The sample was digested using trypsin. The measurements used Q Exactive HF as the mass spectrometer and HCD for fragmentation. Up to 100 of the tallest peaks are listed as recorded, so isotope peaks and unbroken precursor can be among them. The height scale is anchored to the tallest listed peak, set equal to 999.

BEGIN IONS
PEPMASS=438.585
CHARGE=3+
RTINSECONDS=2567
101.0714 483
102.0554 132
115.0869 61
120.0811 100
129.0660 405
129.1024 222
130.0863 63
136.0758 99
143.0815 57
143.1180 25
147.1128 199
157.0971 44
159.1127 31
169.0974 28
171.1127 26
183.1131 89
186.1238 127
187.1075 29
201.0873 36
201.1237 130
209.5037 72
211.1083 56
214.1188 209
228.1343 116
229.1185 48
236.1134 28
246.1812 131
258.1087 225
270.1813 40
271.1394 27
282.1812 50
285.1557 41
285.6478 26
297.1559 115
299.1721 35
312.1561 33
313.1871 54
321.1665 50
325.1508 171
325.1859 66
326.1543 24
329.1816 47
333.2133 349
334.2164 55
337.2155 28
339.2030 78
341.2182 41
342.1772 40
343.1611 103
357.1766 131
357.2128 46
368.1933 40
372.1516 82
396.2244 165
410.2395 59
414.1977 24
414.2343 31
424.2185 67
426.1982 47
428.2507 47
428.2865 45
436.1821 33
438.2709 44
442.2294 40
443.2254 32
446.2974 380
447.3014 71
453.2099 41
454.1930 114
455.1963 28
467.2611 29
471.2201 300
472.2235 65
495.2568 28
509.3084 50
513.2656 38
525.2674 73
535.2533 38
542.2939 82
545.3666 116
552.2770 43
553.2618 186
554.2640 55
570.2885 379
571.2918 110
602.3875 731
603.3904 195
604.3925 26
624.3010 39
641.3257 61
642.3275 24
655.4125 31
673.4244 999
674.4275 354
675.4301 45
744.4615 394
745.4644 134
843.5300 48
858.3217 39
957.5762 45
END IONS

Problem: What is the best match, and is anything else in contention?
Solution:
  GAEVNVAAGVLSVK	near certain, 99%

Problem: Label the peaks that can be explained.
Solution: 147.1128 is y1+, 246.1812 is y2+, 333.2133 is y3+, 446.2974 is y4+, 545.3666 is y5+, 602.3875 is y6+, 673.4244 is y7+, 337.2155 is y7++, 744.4615 is y8+, 843.5300 is y9+, 957.5762 is y10+, 129.0660 is b2+, 258.1087 is b3+, 357.1766 is b4+, 471.2201 is b5+, 570.2885 is b6+, 641.3257 is b7+, 129.1024 is y1-H2O+, 130.0863 is y1-NH3+, 428.2865 is y4-H2O+, 655.4125 is y7-H2O+, 453.2099 is b5-H2O+, 454.1930 is b5-NH3+, 552.2770 is b6-H2O+, 553.2618 is b6-NH3+, 624.3010 is b7-NH3+, 101.0714 is a2+, 329.1816 is a4+, 443.2254 is a5+, 542.2939 is a6+, 115.0869 is internal-AA-CO, 143.0815 is internal-AA, 143.1180 is internal-VA-CO, 157.0971 is internal-GV, 159.1127 is internal-SV-CO, 169.0974 is internal-SV-H2O, 171.1127 is internal-VA, 183.1131 is internal-LS-H2O, 186.1238 is internal-VN-CO, 187.1075 is internal-SV, 201.0873 is internal-AE, 201.1237 is internal-LS, 211.1083 is internal-EV-H2O, 214.1188 is internal-VN, 228.1343 is internal-AGV, 229.1185 is internal-EV, 270.1813 is internal-GVL, 285.1557 is internal-NVA, 299.1721 is internal-VAAG, 313.1871 is internal-VNV, 325.1508 is internal-EVN-H2O, 341.2182 is internal-AGVL, 343.1611 is internal-EVN, 357.2128 is internal-GVLS, 414.1977 is internal-AEVN, 442.2294 is internal-EVNV, 102.0554 is imm. E, 326.1543 is internal-EVN-H2O isotope, 334.2164 is y3+ isotope, 447.3014 is y4+ isotope, 455.1963 is b5-NH3+ isotope, 472.2235 is b5+ isotope, 554.2640 is b6-NH3+ isotope, 571.2918 is b6+ isotope, 603.3904 is y6+ isotope, 604.3925 is y6+ 2nd isotope, 642.3275 is b7+ isotope, 674.4275 is y7+ isotope, 675.4301 is y7+ 2nd isotope, 745.4644 is y8+ isotope

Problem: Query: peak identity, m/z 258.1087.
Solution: Peak at m/z 258.1087, assigned b3+: the first 3 residues (GAE), charge 1+.

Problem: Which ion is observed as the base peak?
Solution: For m/z 673.4244, the assignment is y7+: the last 7 residues (AGVLSVK), charge 1+.

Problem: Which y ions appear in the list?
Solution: y1, y2, y3, y4, y5, y6, y7, y8, y9 and y10.